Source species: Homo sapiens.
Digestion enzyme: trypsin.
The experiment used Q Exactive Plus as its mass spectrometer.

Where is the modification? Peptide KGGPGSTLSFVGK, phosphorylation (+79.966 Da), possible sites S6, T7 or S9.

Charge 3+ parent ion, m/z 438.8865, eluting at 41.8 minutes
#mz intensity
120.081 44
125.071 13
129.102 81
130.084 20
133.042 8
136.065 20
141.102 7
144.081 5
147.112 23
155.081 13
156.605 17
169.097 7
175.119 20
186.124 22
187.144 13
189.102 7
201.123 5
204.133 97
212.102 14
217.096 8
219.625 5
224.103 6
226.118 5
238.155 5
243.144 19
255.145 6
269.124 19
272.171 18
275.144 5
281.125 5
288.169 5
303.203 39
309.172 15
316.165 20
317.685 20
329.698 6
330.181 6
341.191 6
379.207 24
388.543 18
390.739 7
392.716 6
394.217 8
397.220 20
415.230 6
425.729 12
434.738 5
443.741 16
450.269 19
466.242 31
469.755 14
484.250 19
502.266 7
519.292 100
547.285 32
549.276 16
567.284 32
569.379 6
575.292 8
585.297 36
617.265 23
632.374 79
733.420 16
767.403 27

On the basis of b7 at 585.297 and y5 at 617.265, the site that fits is S9, not T7. Compatible with b6 at 484.250, b7 at 585.297 and y5 at 617.265: S9. Not compatible: S6. The peptide is KGGPGSTLS[+79.9663]FVGK; the site is S9.

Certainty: 0.99
Annotation:
120.081: imm F
129.102: y1-H2O
130.084: y1-NH3
147.112: y1
155.081: int. GP
169.097: b2-NH3
186.124: b2
204.133: y2
212.102: int. GGP
226.118: b3-NH3
243.144: b3
269.124: int. GGPG
303.203: y3
379.207: b5-H2O
397.220: b5
450.269: y4
466.242: b6-H2O
484.250: b6
519.292: y5-H3PO4
567.284: b7-H2O
585.297: b7
617.265: y5
632.374: y6-H3PO4
733.420: y7-H3PO4
767.403: b9-H3PO4